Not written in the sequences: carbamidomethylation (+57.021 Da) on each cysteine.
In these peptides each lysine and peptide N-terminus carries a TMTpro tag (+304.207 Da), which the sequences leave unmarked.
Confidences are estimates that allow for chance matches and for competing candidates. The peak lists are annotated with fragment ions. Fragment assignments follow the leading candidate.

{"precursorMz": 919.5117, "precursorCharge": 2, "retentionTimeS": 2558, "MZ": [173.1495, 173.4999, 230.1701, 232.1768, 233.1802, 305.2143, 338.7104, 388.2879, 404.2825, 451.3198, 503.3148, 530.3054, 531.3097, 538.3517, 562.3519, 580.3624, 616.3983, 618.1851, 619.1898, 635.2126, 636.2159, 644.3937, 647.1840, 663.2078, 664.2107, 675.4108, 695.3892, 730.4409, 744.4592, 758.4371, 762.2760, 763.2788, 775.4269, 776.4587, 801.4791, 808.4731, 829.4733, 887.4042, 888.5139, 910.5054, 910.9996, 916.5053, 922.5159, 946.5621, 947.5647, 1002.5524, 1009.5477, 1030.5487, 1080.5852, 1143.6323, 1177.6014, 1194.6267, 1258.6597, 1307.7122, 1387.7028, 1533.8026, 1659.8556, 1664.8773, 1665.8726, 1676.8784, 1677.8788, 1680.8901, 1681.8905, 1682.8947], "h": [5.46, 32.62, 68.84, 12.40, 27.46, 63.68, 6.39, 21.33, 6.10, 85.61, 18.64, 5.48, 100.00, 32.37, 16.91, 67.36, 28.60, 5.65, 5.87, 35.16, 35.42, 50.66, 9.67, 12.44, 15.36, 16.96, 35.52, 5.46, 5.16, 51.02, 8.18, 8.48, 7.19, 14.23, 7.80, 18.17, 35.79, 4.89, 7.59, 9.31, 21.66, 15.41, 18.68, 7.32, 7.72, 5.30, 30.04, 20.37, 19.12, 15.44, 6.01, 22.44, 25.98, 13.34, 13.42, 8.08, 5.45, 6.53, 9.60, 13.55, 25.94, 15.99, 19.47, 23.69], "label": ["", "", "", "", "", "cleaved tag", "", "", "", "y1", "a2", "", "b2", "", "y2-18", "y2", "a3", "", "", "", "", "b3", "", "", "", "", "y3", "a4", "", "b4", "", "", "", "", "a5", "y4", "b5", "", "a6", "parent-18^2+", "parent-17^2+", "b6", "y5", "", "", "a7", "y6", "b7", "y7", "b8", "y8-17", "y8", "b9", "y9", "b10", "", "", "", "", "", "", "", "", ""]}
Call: PEINASNLDEK
Certainty: confident, 99%
Mods: only the fixed ones
Chemical formula: C67[13C]14H134N16[15N]4O27
Explained intensity: 60%
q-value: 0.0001

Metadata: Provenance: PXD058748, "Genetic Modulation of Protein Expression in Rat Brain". The sample under study is from Rattus norvegicus. Sample conditions: material: whole brain. The protease used was trypsin. Peptides were fragmented with HCD and the spectra were recorded on Orbitrap Fusion.